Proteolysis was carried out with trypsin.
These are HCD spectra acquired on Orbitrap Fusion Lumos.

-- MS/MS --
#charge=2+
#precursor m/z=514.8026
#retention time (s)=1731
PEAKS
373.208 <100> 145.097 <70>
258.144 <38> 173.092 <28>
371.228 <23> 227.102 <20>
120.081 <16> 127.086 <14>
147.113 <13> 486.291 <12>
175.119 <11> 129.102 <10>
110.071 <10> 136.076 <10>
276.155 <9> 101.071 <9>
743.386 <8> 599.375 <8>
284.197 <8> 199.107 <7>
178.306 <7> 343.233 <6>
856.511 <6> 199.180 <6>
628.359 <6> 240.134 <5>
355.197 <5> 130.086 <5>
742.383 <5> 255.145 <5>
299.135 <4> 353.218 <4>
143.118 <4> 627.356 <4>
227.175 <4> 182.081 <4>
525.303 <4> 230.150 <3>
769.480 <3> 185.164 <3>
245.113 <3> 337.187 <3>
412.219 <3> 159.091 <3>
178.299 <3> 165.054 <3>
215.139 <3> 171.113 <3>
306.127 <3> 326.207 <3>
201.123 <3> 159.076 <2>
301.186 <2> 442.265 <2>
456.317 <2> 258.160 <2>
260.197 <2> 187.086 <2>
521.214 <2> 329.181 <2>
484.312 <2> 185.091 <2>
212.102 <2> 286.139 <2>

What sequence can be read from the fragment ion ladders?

A precursor at m/z 514.8026 with charge 2+ means a neutral mass of 1027.591 Da.

Start at 19.018 (water plus a proton) and follow the y series from the C-terminus:
y1 147.113: +128.095 = K
y2 276.155: +129.042 = E
y3 373.208: +97.053 = P
y4 486.291: +113.083 = L/I
y5 599.375: +113.084 = L/I
y7 769.480: +170.105 = a gap, perhaps A + V, or G + L/I
y8 856.511: +87.031 = S
Gap between the last y ion and the whole peptide (MH+): 172.09 = a gap, perhaps A + T

Sequence with mass gaps: (172.09 Da)S(170.105 Da)LLPEK. Mass does not tell L from I, so L stands for either.

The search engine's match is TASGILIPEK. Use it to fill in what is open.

Gap 172.09 -> TA (172.085)
Gap 170.105 -> GI (170.106)
Whole peptide: calculated 1027.591 Da, measured 1027.591.

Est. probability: 99%
Matched peaks: {"147.11": "y1 +K", "276.16": "y2 +E", "373.21": "y3 +P", "486.29": "y4 +I", "599.38": "y5 +L", "769.48": "y7 +GI", "856.51": "y8 +S", "173.09": "b2 +TA", "129.10": "y1-H2O", "130.09": "y1-NH3", "258.14": "y2-H2O", "355.20": "y3-H2O", "299.14": "b4-H2O", "412.22": "b5-H2O", "525.30": "b6-H2O", "145.10": "a2", "143.12": "internal-GI-CO", "159.08": "internal-AS", "171.11": "internal-GI", "199.11": "internal-PE-CO", "199.18": "internal-IL-CO", "227.10": "internal-PE", "227.18": "internal-IL", "284.20": "internal-GIL", "329.18": "internal-ASGI", "371.23": "internal-SGIL"}